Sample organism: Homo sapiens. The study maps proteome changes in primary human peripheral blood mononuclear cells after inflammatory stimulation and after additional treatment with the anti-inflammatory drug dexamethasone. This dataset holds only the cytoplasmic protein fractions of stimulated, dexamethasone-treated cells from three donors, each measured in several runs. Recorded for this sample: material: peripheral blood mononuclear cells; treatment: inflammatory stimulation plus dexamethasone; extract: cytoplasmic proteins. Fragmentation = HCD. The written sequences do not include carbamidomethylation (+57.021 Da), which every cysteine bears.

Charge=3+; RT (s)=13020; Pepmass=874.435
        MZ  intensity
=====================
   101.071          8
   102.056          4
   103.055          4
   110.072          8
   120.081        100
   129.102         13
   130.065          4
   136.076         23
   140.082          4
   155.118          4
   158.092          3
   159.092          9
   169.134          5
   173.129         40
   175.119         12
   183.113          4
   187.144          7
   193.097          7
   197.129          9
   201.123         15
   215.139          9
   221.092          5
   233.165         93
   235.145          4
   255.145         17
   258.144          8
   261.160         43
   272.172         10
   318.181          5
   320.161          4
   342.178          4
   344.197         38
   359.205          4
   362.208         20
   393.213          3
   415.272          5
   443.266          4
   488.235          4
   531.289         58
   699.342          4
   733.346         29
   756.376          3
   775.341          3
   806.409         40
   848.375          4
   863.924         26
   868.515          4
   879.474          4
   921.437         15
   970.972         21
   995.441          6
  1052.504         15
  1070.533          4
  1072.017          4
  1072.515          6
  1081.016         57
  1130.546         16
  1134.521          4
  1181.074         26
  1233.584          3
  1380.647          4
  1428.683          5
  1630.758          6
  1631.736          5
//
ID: FITVGYVDDTLFVRFDSDATSPR
Probability: 99%
PTMs: none
Theoretical neutral mass: 2620.2809 Da
Observed mass: 2620.283 Da
Residues the ladder does not order: F1-I2, T10-L11, F12-R14, S17-D18, A19-T20
Identified fragments: 120.081 [imm F]; 136.076 [imm Y]; 158.092 [y1-NH3]; 173.129 [int(TV-CO)]; 175.119 [y1]; 183.113 [int(TV-H2O)]; 187.144 [int(IT-CO)]; 193.097 [int(GY-CO)]; 197.129 [int(IT-H2O)]; 201.123 [int(TV)]; 215.139 [int(IT)]; 221.092 [int(GY)]; 233.165 [a2]; 255.145 [y2-NH3]; 258.144 [int(TVG)]; 261.160 [b2]; 272.172 [y2]; 320.161 [int(VGY)]; 342.178 [y3-NH3]; 344.197 [b3-H2O]; 359.205 [y3]; 362.208 [b3]; 443.266 [b4-H2O]; 531.289 [y5]; 699.342 [y12++]; 733.346 [y7]; 806.409 [y14++]; 848.375 [y8]; 863.924 [y15++]; 921.437 [y16++]; 970.972 [y17++]; 995.441 [y9]; 1052.504 [y18++]; 1072.017 [y19-H2O++]; 1072.515 [b19-H2O++]; 1081.016 [y19++]; 1130.546 [y20++]; 1134.521 [y10-NH3]; 1181.074 [y21++]; 1233.584 [y11-NH3]; 1380.647 [y12-NH3]